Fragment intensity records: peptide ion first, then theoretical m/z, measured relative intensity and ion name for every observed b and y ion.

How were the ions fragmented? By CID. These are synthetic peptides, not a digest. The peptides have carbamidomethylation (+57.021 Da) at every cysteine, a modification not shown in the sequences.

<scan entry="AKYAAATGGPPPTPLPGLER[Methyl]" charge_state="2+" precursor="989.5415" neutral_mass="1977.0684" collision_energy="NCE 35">
<mzs>318.177 434.240 488.283 505.277 545.816 576.314 585.336 592.309 594.343 677.362 698.420 701.888 734.383 772.925 774.414 791.405 795.472 808.444 888.457 889.975 896.520 954.023 993.573 1090.625 1183.611 1187.678 1244.700 1301.721 1393.747 1402.769 1473.806 1544.843 1615.880 1660.906 1789.948</mzs>
<intensities>1.0 2.0 2.0 5.0 1.0 8.0 27.0 2.0 5.0 9.0 3.0 2.0 8.0 15.0 7.0 46.0 25.0 2.0 8.0 6.0 2.0 1.0 2.0 23.0 13.0 100.0 30.0 39.0 21.0 25.0 14.0 6.0 2.0 1.0 5.0</intensities>
<assignment>"y2" "b4" "y4" "b5" "y10++" "b6" "y5" "b13++" "y11++" "b7" "y6" "y14++" "b8" "y16++" "b17++" "b9" "y7" "y17++" "b10" "y18++" "y8" "y19++" "y9" "y10" "b13" "y11" "y12" "y13" "b15" "y14" "y15" "y16" "y17" "b18" "b19"</assignment>
</scan>

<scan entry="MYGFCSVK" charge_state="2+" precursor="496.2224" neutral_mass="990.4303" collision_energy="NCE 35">
<mzs>247.126 295.111 333.213 352.133 430.702 640.312 697.334 746.264 845.332 860.397</mzs>
<intensities>3.0 21.0 1.0 3.0 5.0 4.0 100.0 4.0 1.0 25.0</intensities>
<assignment>"y4++" "b2" "y3" "b3" "y7++" "y5" "y6" "b6" "b7" "y7"</assignment>
</scan>

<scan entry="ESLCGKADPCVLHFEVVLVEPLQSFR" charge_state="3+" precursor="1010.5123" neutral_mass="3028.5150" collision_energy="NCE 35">
<mzs>409.219 479.719 488.267 490.197 537.278 547.218 559.734 609.268 643.877 650.362 675.313 708.398 734.340 746.350 747.415 781.932 807.874 850.462 861.377 872.395 876.457 921.929 956.538 958.430 971.464 975.526 1028.005 1077.540 1085.080 1088.610 1118.460 1142.061 1142.593 1178.112 1187.678 1190.587 1217.529 1242.159 1247.129 1270.670 1286.747 1311.159 1330.613 1350.685 1354.675 1415.789 1428.209 1467.672 1562.858 1699.917</mzs>
<intensities>2.0 2.0 2.0 3.0 3.0 1.0 2.0 3.0 3.0 3.0 5.0 1.0 13.0 8.0 66.0 3.0 12.0 11.0 47.0 26.0 61.0 28.0 5.0 5.0 49.0 60.0 35.0 47.0 100.0 45.0 2.0 43.0 48.0 7.0 42.0 4.0 7.0 96.0 5.0 13.0 16.0 4.0 11.0 4.0 4.0 18.0 5.0 2.0 13.0 3.0</intensities>
<assignment>"y3" "b9++" "y8++" "b4" "y4" "b5" "b10++" "b11++" "y11++" "y5" "b6" "y12++" "b13++" "b7" "y6" "y13++" "b14++" "y14++" "b8" "b15++" "y7" "b16++" "y16++" "b9" "b17++" "y8" "b18++" "b19++" "y18++" "y9" "b10" "b20++" "y19++" "y20++" "y10" "b21++" "b11" "y21++" "b22++" "y22++" "y11" "b23++" "b12" "y23++" "b24++" "y12" "b25++" "b13" "y13" "y14"</assignment>
</scan>

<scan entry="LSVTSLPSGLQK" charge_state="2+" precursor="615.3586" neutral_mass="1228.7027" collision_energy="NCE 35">
<mzs>201.123 275.171 401.239 445.277 488.271 515.301 532.309 601.356 629.362 742.446 829.478 930.525 955.546 1029.594 1083.604</mzs>
<intensities>2.0 2.0 7.0 2.0 4.0 10.0 2.0 21.0 100.0 19.0 24.0 23.0 2.0 5.0 3.0</intensities>
<assignment>"b2" "y2" "b4" "y4" "b5" "y10++" "y5" "b6" "y6" "y7" "y8" "y9" "b10" "y10" "b11"</assignment>
</scan>

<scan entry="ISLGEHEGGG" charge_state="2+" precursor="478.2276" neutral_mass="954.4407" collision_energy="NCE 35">
<mzs>190.082 201.123 314.207 319.125 321.628 371.229 378.170 383.690 412.201 421.686 440.712 456.184 500.271 585.226 637.330 642.248 755.332 766.373 823.394 842.364</mzs>
<intensities>2.0 28.0 27.0 3.0 4.0 3.0 51.0 3.0 3.0 10.0 8.0 15.0 2.0 9.0 6.0 69.0 100.0 4.0 3.0 40.0</intensities>
<assignment>"y3" "b2" "b3" "y4" "y7++" "b4" "y8++" "b7++" "b8++" "y9++" "b9++" "y5" "b5" "y6" "b6" "y7" "y8" "b7" "b8" "y9"</assignment>
</scan>

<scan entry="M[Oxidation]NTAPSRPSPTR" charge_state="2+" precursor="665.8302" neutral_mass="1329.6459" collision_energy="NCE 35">
<mzs>262.086 357.206 363.133 373.219 387.682 434.170 449.249 460.251 479.724 484.767 528.251 535.291 557.304 578.774 592.313 713.405 774.356 897.490 958.441 968.527 1156.542</mzs>
<intensities>20.9 3.0 10.4 13.4 1.5 4.5 17.9 3.0 1.5 28.4 4.5 28.4 100.0 1.5 20.9 6.0 49.2 13.4 13.4 4.5 31.3</intensities>
<assignment>"b2" "y6++" "b3" "y3" "b7++" "b4" "y8++" "y4" "b9++" "y9++" "b10++" "y10++" "y5" "b11++" "y11++" "y6" "b7" "y8" "b9" "y9" "b11"</assignment>
</scan>

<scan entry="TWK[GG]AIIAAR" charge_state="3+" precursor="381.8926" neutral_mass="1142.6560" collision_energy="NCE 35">
<mzs>159.100 175.119 215.642 246.156 265.640 272.184 288.134 301.158 307.703 317.193 357.700 414.242 428.772 430.277 449.761 485.279 521.811 530.272 543.361 601.309 614.398 714.393 827.477</mzs>
<intensities>5.0 3.0 34.0 23.0 1.0 10.0 13.0 13.0 1.0 100.0 99.0 70.0 27.0 97.0 16.0 3.0 2.0 4.0 8.0 9.0 1.0 23.0 1.0</intensities>
<assignment>"y3++" "y1" "y4++" "y2" "b3++" "y5++" "b2" "b4++" "y6++" "y3" "b5++" "b6++" "y7++" "y4" "b7++" "b8++" "y8++" "b3" "y5" "b4" "y6" "b5" "b6"</assignment>
</scan>

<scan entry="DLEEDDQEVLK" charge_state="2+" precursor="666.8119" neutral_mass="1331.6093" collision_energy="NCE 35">
<mzs>229.118 260.197 358.161 359.265 423.714 487.203 488.308 552.756 602.230 609.298 616.366 717.257 731.393 845.316 846.420 974.359 975.463 1073.427 1104.505 1186.511</mzs>
<intensities>25.0 28.6 28.6 21.4 7.1 32.2 32.2 67.9 60.7 67.9 53.6 14.3 35.7 25.0 78.6 10.7 100.0 35.7 53.6 42.8</intensities>
<assignment>"b2" "y2" "b3" "y3" "y7++" "b4" "y4" "y9++" "b5" "y10++" "y5" "b6" "y6" "b7" "y7" "b8" "y8" "b9" "y9" "b10"</assignment>
</scan>

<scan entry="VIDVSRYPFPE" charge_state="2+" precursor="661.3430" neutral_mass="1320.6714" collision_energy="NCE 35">
<mzs>213.160 245.113 328.187 392.182 427.255 489.234 514.287 539.290 555.267 587.816 611.809 652.298 670.388 808.399 833.452 895.431 930.504 994.499 1077.573 1109.526</mzs>
<intensities>3.0 44.0 10.0 3.0 5.0 20.0 3.0 4.0 6.0 15.0 3.0 10.0 13.0 9.0 39.0 29.0 4.0 9.0 100.0 34.0</intensities>
<assignment>"b2" "y2" "b3" "y3" "b4" "y4" "b5" "b9++" "y9++" "b10++" "y10++" "y5" "b6" "y6" "b7" "y7" "b8" "y8" "b9" "y9"</assignment>
</scan>

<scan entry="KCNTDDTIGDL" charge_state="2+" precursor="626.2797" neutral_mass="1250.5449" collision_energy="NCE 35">
<mzs>247.129 289.133 304.150 403.176 417.234 418.166 474.708 503.219 504.223 518.282 560.732 619.250 734.277 748.336 835.325 849.384 948.409 963.427 1005.431 1120.458 1123.457</mzs>
<intensities>9.0 1.0 17.0 2.0 11.0 4.0 15.0 4.0 3.0 5.0 100.0 9.0 8.0 2.0 28.0 3.0 75.0 2.0 18.0 11.0 1.0</intensities>
<assignment>"y2" "b2" "y3" "b3" "y4" "b7++" "b8++" "b9++" "b4" "y5" "b10++" "b5" "b6" "y7" "b7" "y8" "b8" "y9" "b9" "b10" "y10"</assignment>
</scan>

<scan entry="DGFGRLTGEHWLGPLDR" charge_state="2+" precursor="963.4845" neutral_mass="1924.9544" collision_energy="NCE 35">
<mzs>533.247 557.304 628.794 670.388 685.336 818.915 856.468 876.429 905.971 933.442 993.526 1179.591 1280.638 1369.665 1393.722 1636.823 1751.850</mzs>
<intensities>1.0 2.0 2.0 2.0 1.0 2.0 2.0 2.0 100.0 11.0 6.0 1.0 1.0 2.0 3.0 5.0 8.0</intensities>
<assignment>"b5" "y5" "b11++" "y6" "b12++" "b15++" "y7" "b16++" "y16++" "b9" "y8" "y10" "y11" "b12" "y12" "b15" "b16"</assignment>
</scan>

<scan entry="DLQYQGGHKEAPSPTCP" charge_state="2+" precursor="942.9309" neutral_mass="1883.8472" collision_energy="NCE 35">
<mzs>276.101 357.177 474.202 520.240 561.234 614.291 619.285 648.299 658.286 705.320 706.334 729.324 762.342 764.846 805.384 828.875 858.366 885.417 899.401 986.461 1027.496 1123.520 1156.538 1180.542 1227.575 1237.563 1324.628 1365.622 1411.660 1528.685 1609.760</mzs>
<intensities>1.0 5.0 21.0 6.0 4.0 2.0 1.0 4.0 30.0 4.0 2.0 14.0 10.0 11.0 11.0 9.0 5.0 100.0 22.0 12.0 9.0 12.0 9.0 9.0 56.0 29.0 2.0 5.0 23.0 5.0 4.0</intensities>
<assignment>"y2" "b3" "y4" "b4" "y5" "b11++" "y12++" "b5" "y6" "b6" "b13++" "y7" "b7" "y14++" "b15++" "y15++" "y8" "y16++" "b8" "y9" "b9" "y10" "b10" "y11" "b11" "y12" "b12" "y13" "b13" "y14" "b15"</assignment>
</scan>

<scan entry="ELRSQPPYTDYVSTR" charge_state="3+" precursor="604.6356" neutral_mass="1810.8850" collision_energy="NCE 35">
<mzs>175.119 243.134 276.167 313.169 356.193 363.199 399.235 404.719 421.206 462.267 486.267 502.738 536.775 551.264 594.288 599.791 614.326 625.330 675.820 707.336 711.378 725.354 740.357 768.870 785.386 808.431 819.394 841.405 971.495 1004.468 1101.521 1187.569</mzs>
<intensities>2.2 2.2 11.1 4.4 17.8 62.2 2.2 24.4 20.0 75.5 60.0 4.4 55.6 37.8 35.5 20.0 100.0 60.0 68.9 4.4 8.9 51.1 57.8 15.6 11.1 2.2 6.7 66.7 13.3 20.0 22.2 2.2</intensities>
<assignment>"y1" "b2" "y2" "y5++" "b6++" "y3" "b3" "b7++" "y7++" "y4" "b4" "y8++" "b9++" "y9++" "b10++" "y10++" "b5" "y5" "b11++" "y12++" "b6" "b12++" "y6" "b13++" "y13++" "b7" "b14++" "y7" "b8" "y8" "y9" "b10"</assignment>
</scan>

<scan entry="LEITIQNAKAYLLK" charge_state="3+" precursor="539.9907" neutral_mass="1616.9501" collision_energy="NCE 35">
<mzs>243.134 356.218 524.811 581.353 631.877 679.888 688.419 752.940</mzs>
<intensities>15.0 2.0 5.0 8.0 20.0 3.0 100.0 6.0</intensities>
<assignment>"b2" "b3" "y9++" "y10++" "y11++" "b12++" "y12++" "y13++"</assignment>
</scan>